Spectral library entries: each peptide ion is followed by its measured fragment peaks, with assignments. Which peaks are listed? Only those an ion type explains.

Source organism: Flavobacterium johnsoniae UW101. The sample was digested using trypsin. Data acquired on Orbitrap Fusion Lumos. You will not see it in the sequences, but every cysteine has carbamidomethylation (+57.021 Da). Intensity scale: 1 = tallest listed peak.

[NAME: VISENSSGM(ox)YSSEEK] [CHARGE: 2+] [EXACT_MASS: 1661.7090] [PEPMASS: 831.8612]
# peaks
{185.165, 1.000} <a(2)+>
{189.087, 0.122} <internal SE-CO>
{213.160, 0.367} <b(2)+>
{217.082, 0.208} <internal SE>
{282.181, 0.109} <b(3)-H2O+>
{492.231, 0.126} <y(4)+>
{579.261, 0.205} <y(5)+>
{742.324, 0.156} <y(6)+>
{882.383, 0.260} <y(8)-CH4SO+>
{969.417, 0.153} <y(9)-CH4SO+>
{1033.417, 0.214} <y(9)+>
{1056.446, 0.195} <y(10)-CH4SO+>
{1120.442, 0.262} <y(10)+>
{1170.491, 0.198} <y(11)-CH4SO+>
{1234.496, 0.208} <y(11)+>
{1386.567, 0.349} <y(13)-CH4SO+>
{1450.561, 0.391} <y(13)+>
Probability correct: 0.99